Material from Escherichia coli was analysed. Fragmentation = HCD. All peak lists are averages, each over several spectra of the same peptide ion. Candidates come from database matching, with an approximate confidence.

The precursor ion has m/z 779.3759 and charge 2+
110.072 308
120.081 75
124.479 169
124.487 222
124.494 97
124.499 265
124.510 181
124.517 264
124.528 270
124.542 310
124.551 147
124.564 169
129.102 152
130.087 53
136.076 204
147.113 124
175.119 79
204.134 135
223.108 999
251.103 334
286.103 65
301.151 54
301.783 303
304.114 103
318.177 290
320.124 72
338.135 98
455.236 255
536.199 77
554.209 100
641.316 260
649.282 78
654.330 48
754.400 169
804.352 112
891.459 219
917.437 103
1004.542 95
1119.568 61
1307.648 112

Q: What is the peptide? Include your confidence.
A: SYSTDIHLWHNGK
Probability correct: 99%

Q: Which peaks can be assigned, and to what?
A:
147.113 y1 +K
204.134 y2 +G
318.177 y3 +N
455.236 y4 +H
641.316 y5 +W
754.400 y6 +L
891.459 y7 +H
1004.542 y8 +I
1119.568 y9 +D
1307.648 y11 +ST
654.330 y11++
251.103 b2 +SY
338.135 b3 +S
554.209 b5 +TD
804.352 b7 +IH
917.437 b8 +L
129.102 y1-H2O
130.087 y1-NH3
301.151 y3-NH3
320.124 b3-H2O
536.199 b5-H2O
649.282 b6-H2O
223.108 a2
286.103 internal STD-H2O
304.114 internal STD
110.072 imm H
136.076 imm Y